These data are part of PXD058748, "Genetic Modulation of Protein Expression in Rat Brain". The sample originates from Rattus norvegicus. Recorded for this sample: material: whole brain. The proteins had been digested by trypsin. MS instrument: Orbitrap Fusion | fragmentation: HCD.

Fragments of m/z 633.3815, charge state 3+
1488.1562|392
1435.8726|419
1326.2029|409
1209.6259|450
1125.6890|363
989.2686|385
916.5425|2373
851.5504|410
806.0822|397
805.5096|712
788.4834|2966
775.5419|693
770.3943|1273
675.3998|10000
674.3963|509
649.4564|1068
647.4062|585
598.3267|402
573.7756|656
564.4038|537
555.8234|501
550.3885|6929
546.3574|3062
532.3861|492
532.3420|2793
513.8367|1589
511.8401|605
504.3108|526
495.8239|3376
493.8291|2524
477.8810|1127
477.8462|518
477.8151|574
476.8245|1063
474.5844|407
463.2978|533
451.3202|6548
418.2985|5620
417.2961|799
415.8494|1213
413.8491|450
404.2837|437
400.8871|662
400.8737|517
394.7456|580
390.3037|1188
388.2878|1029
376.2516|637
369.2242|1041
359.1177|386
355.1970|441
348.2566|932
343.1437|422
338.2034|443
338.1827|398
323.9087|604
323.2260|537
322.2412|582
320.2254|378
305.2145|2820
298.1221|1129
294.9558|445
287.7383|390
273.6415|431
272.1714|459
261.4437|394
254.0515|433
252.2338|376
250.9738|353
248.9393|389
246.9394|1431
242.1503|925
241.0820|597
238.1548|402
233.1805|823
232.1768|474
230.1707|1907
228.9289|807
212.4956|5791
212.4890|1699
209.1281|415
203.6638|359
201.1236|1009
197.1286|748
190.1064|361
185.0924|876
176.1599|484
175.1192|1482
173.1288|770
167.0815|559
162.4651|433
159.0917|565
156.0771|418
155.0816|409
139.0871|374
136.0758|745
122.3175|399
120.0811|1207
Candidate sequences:
* [TMTpro]-IQELQMTTVVK[TMTpro] (99%)
Modified residues: a TMTpro tag on the N-terminus and a TMTpro tag on K11
Monoisotopic mass: 1897.1204 Da
Error: +1.2 ppm
Intensity explained: 39%
Bonds covered: 9 of 10
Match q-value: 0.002
From protein: Threonine synthase-like 2 (Thnsl2, Q5M7T9)
Observed mass: 1897.123 Da
Labelled peaks: intact tag (305.2145), a1+ (390.3037), b1+ (418.2985), y1+ (451.3202), b2+ (546.3574), y2+ (550.3885), a3+ (647.4062), y3+ (649.4564), b3+ (675.3998), b4+ (788.4834), y5+ (851.5504), b5+ (916.5425)